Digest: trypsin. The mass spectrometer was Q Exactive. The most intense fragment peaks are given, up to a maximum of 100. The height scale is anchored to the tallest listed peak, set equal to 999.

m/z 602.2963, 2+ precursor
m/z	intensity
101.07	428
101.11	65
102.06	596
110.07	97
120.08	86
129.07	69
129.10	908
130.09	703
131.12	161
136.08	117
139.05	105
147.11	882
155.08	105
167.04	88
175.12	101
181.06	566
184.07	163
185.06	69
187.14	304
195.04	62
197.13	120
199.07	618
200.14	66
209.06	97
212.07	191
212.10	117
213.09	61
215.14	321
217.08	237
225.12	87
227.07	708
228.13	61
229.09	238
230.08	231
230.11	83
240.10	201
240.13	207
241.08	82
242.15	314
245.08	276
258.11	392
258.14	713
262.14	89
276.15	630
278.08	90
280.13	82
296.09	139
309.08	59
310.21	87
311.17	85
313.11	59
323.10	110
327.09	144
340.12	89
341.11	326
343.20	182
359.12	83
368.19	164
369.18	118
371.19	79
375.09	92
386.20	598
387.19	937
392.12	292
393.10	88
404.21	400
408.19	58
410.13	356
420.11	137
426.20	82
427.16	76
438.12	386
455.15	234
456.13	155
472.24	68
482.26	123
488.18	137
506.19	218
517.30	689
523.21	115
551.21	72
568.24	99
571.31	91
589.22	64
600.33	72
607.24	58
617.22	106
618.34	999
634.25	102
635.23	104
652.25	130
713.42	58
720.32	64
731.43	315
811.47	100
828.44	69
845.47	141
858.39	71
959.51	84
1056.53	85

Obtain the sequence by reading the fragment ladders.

From precursor m/z 602.2963 and charge 2+, the neutral mass comes to 1202.578 Da.

y ions in order from the C-terminus, measured from water plus a proton (19.018):
y1 147.11: +128.09 = K
y2 276.15: +129.04 = E
y3 404.21: +128.06 = Q
y4 517.30: +113.09 = L/I
y5 618.34: +101.04 = T
y6 731.43: +113.09 = L/I
y7 845.47: +114.04 = N
y8 959.51: +114.04 = N
Final y -> MH+: 244.08 = a gap that may be D + E, or M(+15.99) + P (this step gives no order)

b-ion series, N-terminus onward, starting at 1.007 (a proton):
b2 245.08: +244.07 = a gap that may be D + E, or M(+15.99) + P (this step gives no order)
b3 359.12: +114.04 = N

These steps get as far as [244.07 Da]NNLTLQEK, leaving the gaps open. L = Leu or Ile.

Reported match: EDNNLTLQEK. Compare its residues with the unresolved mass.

244.07: ED, 244.070 by calculation
Peptide mass: 1202.578 Da (calculated).

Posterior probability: 99%
Peak identities:
| m/z | ion |
|---|---|
| 101.07 | immonium Q |
| 101.11 | immonium K |
| 102.06 | a1 |
| 129.10 | y1-H2O |
| 130.09 | y1-NH3 |
| 147.11 | y1 |
| 187.14 | int LT-CO |
| 197.13 | int LT-H2O |
| 200.14 | int NL-CO |
| 215.14 | int LT |
| 217.08 | a2 |
| 227.07 | b2-H2O |
| 228.13 | int NL |
| 229.09 | int NN |
| 230.08 | int DN |
| 230.11 | int QE-CO |
| 240.10 | int QE-H2O |
| 242.15 | int LQ |
| 245.08 | b2 |
| 258.11 | int QE |
| 258.14 | y2-H2O |
| 276.15 | y2 |
| 341.11 | b3-H2O |
| 343.20 | int TLQ |
| 359.12 | b3 |
| 371.19 | int LQE |
| 386.20 | y3-H2O |
| 387.19 | y3-NH3 |
| 404.21 | y3 |
| 455.15 | b4-H2O |
| 456.13 | b4-NH3 |
| 472.24 | int TLQE |
| 517.30 | y4 |
| 568.24 | b5-H2O |
| 600.33 | y5-H2O |
| 618.34 | y5 |
| 713.42 | y6-H2O |
| 731.43 | y6 |
| 828.44 | y7-NH3 |
| 845.47 | y7 |
| 959.51 | y8 |
| 1056.53 | y9-H2O |